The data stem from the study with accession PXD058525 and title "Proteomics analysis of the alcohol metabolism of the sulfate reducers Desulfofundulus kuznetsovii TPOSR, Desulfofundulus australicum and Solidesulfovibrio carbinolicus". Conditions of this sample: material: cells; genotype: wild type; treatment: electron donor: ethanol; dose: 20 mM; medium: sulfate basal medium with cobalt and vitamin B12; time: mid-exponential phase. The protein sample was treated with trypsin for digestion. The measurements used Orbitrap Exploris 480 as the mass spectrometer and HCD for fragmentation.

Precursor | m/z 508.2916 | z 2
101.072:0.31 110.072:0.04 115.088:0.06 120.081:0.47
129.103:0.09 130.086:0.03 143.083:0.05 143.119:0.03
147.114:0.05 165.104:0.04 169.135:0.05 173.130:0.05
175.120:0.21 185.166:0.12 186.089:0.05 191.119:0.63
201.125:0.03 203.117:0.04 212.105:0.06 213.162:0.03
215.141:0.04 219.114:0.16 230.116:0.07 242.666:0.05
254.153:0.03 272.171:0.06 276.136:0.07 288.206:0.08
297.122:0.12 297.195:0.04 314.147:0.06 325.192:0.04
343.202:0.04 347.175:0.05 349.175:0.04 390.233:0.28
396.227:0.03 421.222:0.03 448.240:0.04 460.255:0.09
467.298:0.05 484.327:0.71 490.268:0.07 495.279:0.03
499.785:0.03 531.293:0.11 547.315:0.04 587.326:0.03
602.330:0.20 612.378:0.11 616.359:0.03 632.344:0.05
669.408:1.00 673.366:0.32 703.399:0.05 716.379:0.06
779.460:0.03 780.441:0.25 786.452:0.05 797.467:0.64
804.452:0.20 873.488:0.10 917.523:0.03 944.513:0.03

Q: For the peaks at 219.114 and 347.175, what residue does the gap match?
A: A difference of 128.061 is observed; it matches glutamine (Q), residue mass 128.059.

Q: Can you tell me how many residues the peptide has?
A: Number of residues: 9.

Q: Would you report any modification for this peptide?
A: The answer is no.

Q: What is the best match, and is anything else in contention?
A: AFQGQPVLR
P(correct): 0.99

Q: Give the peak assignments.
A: 101.072 imm Q, 120.081 imm F, 175.120 y1, 186.089 int. QG, 191.119 a2, 219.114 b2, 242.666 y4(2+), 276.136 int. FQ, 288.206 y2, 314.147 int. QGQ, 347.175 b3, 467.298 y4-17, 484.327 y4, 612.378 y5, 669.408 y6, 780.441 y7-17, 797.467 y7
Probably co-isolated: VLTGVVVSDK, charge 2, m/z 508.81; its peaks: 147.114 y1, 213.162 b2, 349.175 y3, 448.240 y4, 547.315 y5, 703.399 y7, 804.452 y8